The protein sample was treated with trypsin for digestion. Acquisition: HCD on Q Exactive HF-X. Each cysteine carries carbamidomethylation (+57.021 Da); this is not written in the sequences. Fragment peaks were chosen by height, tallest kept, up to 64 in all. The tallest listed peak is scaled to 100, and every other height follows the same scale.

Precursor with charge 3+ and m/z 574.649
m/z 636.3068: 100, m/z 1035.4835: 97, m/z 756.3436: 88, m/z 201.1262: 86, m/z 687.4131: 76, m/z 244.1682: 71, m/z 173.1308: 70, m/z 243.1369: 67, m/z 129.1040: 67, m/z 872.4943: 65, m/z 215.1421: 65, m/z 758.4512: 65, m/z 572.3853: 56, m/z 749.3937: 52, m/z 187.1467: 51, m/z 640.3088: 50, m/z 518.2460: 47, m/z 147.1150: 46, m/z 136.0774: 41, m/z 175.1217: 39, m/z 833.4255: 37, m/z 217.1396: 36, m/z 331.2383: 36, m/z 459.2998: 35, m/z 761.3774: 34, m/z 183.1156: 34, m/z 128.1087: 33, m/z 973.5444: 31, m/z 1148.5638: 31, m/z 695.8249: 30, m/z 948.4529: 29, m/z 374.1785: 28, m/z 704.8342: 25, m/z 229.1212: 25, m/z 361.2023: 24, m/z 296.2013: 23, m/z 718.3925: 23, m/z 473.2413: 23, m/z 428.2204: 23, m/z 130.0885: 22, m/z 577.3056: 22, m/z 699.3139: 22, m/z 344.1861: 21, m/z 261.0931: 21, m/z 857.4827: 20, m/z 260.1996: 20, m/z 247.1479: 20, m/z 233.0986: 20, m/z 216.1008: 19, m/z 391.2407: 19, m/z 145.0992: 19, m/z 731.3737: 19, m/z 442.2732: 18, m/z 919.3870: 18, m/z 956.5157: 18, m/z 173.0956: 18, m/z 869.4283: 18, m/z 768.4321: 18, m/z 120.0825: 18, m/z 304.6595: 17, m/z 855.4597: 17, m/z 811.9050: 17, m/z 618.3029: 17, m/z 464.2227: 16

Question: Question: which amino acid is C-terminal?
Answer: Lysine, written K.

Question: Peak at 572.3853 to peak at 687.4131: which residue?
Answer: The spacing of 115.0278 matches aspartate (D), whose residue mass is 115.0269.

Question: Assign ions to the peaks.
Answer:
129.1040	y_1-H2O+
130.0885	y_1-NH3+
136.0774	imm. Y
145.0992	a_2+
147.1150	y_1+
173.0956	b_2+
260.1996	y_2+
331.2383	y_3+
428.2204	ADIQ internal
442.2732	y_4-NH3+
459.2998	y_4+
464.2227	KGDY internal
473.2413	b_5+
572.3853	y_5+
618.3029	b_6-H2O+
636.3068	b_6+
687.4131	y_6+
749.3937	b_7+
758.4512	y_7+
872.4943	y_8+
956.5157	y_9-NH3+
973.5444	y_9+

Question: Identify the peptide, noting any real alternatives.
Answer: ATKGDYLTNADIQALK [0.99]
Likely interfering peptide: VTLEMLSDDTENAKR (3+), giving y_1+ 175.1217, b_2+ 201.1262, y_6+ 718.3925, y_7+ 833.4255, y_8+ 948.4529, y_9+ 1035.4835, y_10+ 1148.5638